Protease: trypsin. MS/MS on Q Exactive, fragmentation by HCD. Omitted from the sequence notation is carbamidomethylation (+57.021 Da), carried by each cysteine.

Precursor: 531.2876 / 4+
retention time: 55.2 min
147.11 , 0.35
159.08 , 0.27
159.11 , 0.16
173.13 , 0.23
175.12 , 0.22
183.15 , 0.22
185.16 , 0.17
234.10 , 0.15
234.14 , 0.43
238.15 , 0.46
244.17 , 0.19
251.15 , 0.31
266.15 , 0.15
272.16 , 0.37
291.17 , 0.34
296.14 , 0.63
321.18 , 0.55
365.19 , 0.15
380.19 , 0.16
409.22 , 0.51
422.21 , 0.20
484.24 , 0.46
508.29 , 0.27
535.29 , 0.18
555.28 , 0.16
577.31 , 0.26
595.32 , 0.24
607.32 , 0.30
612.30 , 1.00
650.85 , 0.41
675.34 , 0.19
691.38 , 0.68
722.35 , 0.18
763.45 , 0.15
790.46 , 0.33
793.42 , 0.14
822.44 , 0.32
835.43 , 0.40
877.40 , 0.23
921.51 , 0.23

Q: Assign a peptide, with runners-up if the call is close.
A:
#1 GTHLVSVGAVHLEPLGAYSSK 99%

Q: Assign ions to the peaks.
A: 147.11 = y1 | 159.08 = b2 | 234.14 = y2 | 251.15 = internal HL | 296.14 = b3 | 321.18 = y3 | 365.19 = internal GAVH | 380.19 = internal HLE | 409.22 = b4 | 484.24 = y4 | 508.29 = b5 | 555.28 = y5 | 577.31 = b6-H2O | 595.32 = b6 | 612.30 = y6 | 650.85 = b13 2+ | 822.44 = b9 | 921.51 = b10

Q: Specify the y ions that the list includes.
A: y1, y2, y3, y4, y5 and y6.

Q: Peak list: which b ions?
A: b2, b3, b4, b5, b6, b9, b10 and b13.

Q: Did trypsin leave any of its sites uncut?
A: None present.

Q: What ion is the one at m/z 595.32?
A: The peak at m/z 595.32 belongs to b6, i.e. the first 6 residues (GTHLVS), charge 1+.